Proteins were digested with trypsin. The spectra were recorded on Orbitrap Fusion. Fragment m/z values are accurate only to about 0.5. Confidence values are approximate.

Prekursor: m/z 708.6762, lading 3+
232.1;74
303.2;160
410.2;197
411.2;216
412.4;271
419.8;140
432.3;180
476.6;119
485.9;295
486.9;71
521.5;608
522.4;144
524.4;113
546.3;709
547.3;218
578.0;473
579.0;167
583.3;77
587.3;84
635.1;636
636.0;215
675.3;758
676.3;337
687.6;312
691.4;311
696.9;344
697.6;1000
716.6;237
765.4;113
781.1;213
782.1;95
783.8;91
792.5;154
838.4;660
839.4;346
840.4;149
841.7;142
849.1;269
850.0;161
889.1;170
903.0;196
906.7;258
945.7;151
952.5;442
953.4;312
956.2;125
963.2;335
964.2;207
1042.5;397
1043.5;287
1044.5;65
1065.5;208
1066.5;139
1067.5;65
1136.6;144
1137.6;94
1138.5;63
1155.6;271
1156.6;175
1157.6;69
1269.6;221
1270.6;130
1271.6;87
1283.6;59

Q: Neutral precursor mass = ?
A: M = (m/z − 1.00728) × 3 = 2123.007 Da.

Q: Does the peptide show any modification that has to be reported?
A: Modifications to report: none.

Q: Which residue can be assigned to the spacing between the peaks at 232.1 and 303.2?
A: The residue mass of alanine (A) is 71.0, which matches the gap of 71.1.

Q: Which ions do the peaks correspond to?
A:
232.1	y2
303.2	y3
432.3	y4
546.3	y5
675.3	y6
838.4	y7
419.8	y7++
952.5	y8
1065.5	y9
1136.6	y10
1283.6	y11
792.5	y13++
849.1	y14++
906.7	y15++
963.2	y16++
410.2	b4-H2O
411.2	b4-NH3
521.5	b9-H2O++
578.0	b10-H2O++
635.1	b11-H2O++
781.1	b13-H2O++
524.4	y9-H2O++ or b5-NH3
547.3	y5 isotope
676.3	y6 isotope
839.4	y7 isotope
953.4	y8 isotope
1066.5	y9 isotope
1137.6	y10 isotope

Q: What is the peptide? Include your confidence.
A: QALDLYHFALNYENEAGR
Estimated probability: 99%
Not ruled out: none found

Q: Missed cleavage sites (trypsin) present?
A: No.

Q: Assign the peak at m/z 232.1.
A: m/z 232.1 is labelled y2, which refers to the last 2 residues (GR), charge 1+.